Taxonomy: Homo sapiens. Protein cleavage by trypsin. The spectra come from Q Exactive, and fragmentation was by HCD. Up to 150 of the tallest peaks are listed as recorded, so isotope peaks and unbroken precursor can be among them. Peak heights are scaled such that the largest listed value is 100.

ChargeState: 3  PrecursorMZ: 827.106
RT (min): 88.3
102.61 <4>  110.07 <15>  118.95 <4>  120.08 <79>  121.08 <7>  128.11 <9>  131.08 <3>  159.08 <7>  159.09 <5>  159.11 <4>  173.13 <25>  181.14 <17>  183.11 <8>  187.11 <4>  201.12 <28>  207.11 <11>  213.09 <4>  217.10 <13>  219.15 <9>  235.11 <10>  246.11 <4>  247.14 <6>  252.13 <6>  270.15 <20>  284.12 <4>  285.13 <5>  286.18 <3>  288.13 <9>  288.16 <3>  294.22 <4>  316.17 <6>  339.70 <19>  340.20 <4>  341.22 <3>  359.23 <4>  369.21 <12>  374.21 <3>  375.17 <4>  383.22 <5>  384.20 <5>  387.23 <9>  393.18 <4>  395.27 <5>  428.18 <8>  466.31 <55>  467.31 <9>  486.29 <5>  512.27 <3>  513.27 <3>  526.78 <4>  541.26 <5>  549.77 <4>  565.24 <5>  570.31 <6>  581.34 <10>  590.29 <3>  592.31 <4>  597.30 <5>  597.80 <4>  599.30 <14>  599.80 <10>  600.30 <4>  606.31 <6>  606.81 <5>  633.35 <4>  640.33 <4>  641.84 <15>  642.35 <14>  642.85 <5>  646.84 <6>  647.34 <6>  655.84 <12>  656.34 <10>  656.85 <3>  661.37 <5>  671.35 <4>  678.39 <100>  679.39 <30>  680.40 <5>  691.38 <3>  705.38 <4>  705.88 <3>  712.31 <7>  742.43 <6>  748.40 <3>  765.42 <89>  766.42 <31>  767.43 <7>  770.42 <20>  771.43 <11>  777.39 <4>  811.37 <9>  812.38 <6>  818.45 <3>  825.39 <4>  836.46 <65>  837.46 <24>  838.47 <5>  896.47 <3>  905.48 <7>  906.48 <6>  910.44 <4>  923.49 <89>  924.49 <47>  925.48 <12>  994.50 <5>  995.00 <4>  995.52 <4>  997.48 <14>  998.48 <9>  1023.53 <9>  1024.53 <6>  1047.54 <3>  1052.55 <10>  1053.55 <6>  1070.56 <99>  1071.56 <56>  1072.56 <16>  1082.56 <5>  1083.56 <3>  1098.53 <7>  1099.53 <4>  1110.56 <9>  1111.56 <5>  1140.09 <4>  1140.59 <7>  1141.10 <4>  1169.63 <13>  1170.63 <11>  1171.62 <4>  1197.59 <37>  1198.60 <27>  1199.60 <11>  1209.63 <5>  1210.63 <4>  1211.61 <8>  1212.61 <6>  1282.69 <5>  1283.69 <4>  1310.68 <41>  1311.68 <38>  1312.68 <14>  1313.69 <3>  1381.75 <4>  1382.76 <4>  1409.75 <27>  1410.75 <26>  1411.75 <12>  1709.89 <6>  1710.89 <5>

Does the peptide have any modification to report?
Yes. Reportable: a heavy SILAC label on R23.

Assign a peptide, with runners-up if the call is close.
- VTSVVFHPSQDLVFSASPDATIR[Label:13C(6)] (confident, 99%)

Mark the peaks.
y1 = 181.14; y2 = 294.22; y3 = 395.27; y4 = 466.31; y6 = 678.39; y6++ = 339.70; y7 = 765.42; y7++ = 383.22; y8 = 836.46; y9 = 923.49; y10 = 1070.56; y11 = 1169.63; y16 = 1709.89; y21++ = 1140.09; b2 = 201.12; b3 = 288.16; b4 = 387.23; b5 = 486.29; b7 = 770.42; b10 = 1082.56; b11 = 1197.59; b11++ = 599.30; b12 = 1310.68; b12++ = 655.84; b13 = 1409.75; b13++ = 705.38; y6-NH3 = 661.37; y7-NH3 = 748.40; y7-H2O++ = 374.21; y8-H2O = 818.45; y9-H2O = 905.48; y10-H2O = 1052.55; y10-H2O++ = 526.78; b2-H2O = 183.11; b3-H2O = 270.15; b4-H2O = 369.21; b11-H2O++ = 590.29; b12-H2O++ = 646.84; a2 = 173.13; a4 = 359.23; a7 = 742.43; a12 = 1282.69; a13 = 1381.75; int. SA-CO = 131.08; int. SA = 159.08; int. SV-CO = 159.11; int. SV = 187.11; int. PD = 213.09; int. VF-CO = 219.15; int. SAS = 246.11; int. VF = 247.14; int. PDA = 284.12; int. FH = 285.13; int. SVV = 286.18; int. VFH = 384.20; int. FSAS = 393.18; int. PSQD = 428.18; int. PSQDL = 541.26; int. PSQDLV = 640.33; immonium H = 110.07; immonium F = 120.08; immonium F M+1 = 121.08; y6++ M+1 = 340.20; y4 M+1 = 467.31; b11++ M+1 = 599.80; b11++ M+2 = 600.30; b12-H2O++ M+1 = 647.34; b12++ M+1 = 656.34; b12++ M+2 = 656.85; y6 M+1 = 679.39; y6 M+2 = 680.40; b13++ M+1 = 705.88; y7 M+1 = 766.42; y7 M+2 = 767.43; b7 M+1 = 771.43; y8 M+1 = 837.46; y8 M+2 = 838.47; y9-H2O M+1 = 906.48; y9 M+1 = 924.49; y9 M+2 = 925.48; y10-H2O M+1 = 1053.55; y10 M+1 = 1071.56; y10 M+2 = 1072.56; b10 M+1 = 1083.56; y21++ M+1 = 1140.59; y21++ M+2 = 1141.10; y11 M+1 = 1170.63; y11 M+2 = 1171.62; b11 M+1 = 1198.60; b11 M+2 = 1199.60; a12 M+1 = 1283.69; b12 M+1 = 1311.68; b12 M+2 = 1312.68; b12 M+3 = 1313.69; a13 M+1 = 1382.76; b13 M+1 = 1410.75; b13 M+2 = 1411.75; y16 M+1 = 1710.89

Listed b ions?
b2, b3, b4, b5, b7, b10, b11, b12 and b13.